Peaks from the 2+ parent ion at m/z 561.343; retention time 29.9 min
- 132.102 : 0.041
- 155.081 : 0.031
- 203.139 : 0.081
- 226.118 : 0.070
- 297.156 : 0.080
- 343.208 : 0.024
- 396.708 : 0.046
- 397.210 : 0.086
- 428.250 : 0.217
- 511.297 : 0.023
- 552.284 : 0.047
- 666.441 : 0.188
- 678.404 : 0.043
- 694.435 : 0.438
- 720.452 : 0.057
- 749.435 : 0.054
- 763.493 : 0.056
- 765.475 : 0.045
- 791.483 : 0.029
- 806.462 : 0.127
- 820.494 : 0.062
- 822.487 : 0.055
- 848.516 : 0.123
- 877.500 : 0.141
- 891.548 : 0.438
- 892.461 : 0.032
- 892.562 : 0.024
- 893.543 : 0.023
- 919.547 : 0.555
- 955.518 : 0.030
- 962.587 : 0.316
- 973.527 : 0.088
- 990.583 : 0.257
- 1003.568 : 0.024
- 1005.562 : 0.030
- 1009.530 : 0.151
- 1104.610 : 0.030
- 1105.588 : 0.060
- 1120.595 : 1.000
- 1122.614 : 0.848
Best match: RPKAAGLPGAAL
ID confidence: 90%
Molecular formula: C50H88N16O13
Calculated mass: 1120.6717 Da
Share of listed intensity explained: 48%
Source protein: B-cell lymphoma 3 protein (BCL3, P20749)
Location: 19-30
Species: Homo sapiens
Precursor neutral mass: 1120.671 Da
Order taken from the database: R1-L7
Ions assigned: 132.102 [y1+ +L], 203.139 [y2+ +A], 428.250 [y5+ +PGA], 694.435 [b7+], 791.483 [b8+ +P], 848.516 [b9+ +G], 919.547 [b10+ +A], 990.583 [b11+ +A], 666.441 [a7+], 763.493 [a8+], 891.548 [a10+], 962.587 [a11+], 226.118 [int PGA], 297.156 [int PGAA]

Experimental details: The specimen is from Homo sapiens. The sample: strain: C1R.B*07:02; material: B-lymphoblastoid cells; genotype: transfected with HLA-B*07:02; treatment: uninfected; extract: HLA class I peptides immunopurified with W6/32 antibody; fraction: pool 5. Protease digestion: not performed. Mass spectrometer: Q Exactive.